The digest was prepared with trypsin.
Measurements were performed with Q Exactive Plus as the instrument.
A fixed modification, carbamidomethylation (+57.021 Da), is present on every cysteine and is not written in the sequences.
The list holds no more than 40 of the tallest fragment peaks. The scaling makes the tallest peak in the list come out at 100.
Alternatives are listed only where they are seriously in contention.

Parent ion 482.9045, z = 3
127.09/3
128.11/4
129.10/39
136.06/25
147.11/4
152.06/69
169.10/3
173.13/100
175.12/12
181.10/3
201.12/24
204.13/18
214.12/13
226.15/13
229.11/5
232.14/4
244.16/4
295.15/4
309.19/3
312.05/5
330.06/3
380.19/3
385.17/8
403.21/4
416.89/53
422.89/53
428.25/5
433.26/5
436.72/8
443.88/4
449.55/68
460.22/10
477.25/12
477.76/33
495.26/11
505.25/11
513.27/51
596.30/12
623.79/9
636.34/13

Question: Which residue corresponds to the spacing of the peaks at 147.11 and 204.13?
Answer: With a residue mass of 57.02, glycine (G) matches the gap of 57.02.

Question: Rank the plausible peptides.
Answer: {"SLVNNPKT[Phospho]PPDGK": "99%"}

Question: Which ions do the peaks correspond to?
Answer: 147.11 (y(1)), 204.13 (y(2)), 513.27 (y(5)), 460.22 (y(8)²⁺), 623.79 (y(11)²⁺), 201.12 (b(2)), 129.10 (y(1)-H2O), 495.26 (y(5)-H2O), 596.30 (y(6)-H3PO4), 173.13 (a(2))

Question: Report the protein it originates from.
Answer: Retroelement silencing factor 1 (RESF1, Q9HCM1), residues 1233 to 1245.